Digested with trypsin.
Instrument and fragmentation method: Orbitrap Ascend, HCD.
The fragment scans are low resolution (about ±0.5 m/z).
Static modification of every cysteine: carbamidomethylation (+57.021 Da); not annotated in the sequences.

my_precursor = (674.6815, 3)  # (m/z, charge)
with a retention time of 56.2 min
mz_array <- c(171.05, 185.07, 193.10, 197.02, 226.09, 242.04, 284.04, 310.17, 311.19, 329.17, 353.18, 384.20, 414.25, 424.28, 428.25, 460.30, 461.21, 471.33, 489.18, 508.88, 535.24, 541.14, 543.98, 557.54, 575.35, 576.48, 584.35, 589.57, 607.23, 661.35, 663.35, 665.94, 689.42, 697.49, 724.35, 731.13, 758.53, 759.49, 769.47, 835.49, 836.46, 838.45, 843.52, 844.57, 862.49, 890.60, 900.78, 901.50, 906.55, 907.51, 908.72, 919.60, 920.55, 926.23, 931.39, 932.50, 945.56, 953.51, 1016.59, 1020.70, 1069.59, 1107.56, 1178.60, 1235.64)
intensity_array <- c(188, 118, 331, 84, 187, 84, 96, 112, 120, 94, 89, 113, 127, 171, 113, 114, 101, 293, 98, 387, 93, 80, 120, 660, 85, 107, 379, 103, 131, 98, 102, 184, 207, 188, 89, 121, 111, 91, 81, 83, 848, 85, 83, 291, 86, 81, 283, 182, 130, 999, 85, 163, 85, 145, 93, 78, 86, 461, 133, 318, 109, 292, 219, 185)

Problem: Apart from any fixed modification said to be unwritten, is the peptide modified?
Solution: The answer is yes: a heavy SILAC label on R1 and a heavy SILAC label on R18.

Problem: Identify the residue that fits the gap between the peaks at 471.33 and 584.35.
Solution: Observed 113.02, residue mass 113.08, matched to leucine or isoleucine (L/I).

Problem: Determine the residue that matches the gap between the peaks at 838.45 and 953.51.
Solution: The separation is 115.06, consistent with aspartate (D) at residue mass 115.03.

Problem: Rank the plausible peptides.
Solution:
* R(+10)PTEICADPQFIIGGATR(+10)	99%

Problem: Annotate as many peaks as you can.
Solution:
- y1, 185.07
- b6^2+, 384.20
- y4, 414.25
- y5, 471.33
- y10^2+, 535.24
- y6, 584.35
- b11^2+, 663.35
- y7, 697.49
- b7, 838.45
- y8, 844.57
- b17^2+ or y17-H2O^2+, 919.60
- b8, 953.51
- y10, 1069.59
- b10, 1178.60

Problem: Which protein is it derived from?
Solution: Calpain-2 catalytic subunit (CAPN2, P17655), residues 77 to 94.

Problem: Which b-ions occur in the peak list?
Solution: b6, b7, b8, b10 and b11.

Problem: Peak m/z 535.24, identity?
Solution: The peak at m/z 535.24 belongs to y10^2+, i.e. the last 10 residues (PQFIIGGATR), charge 2+.

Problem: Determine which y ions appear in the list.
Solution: y1, y4, y5, y6, y7, y8 and y10.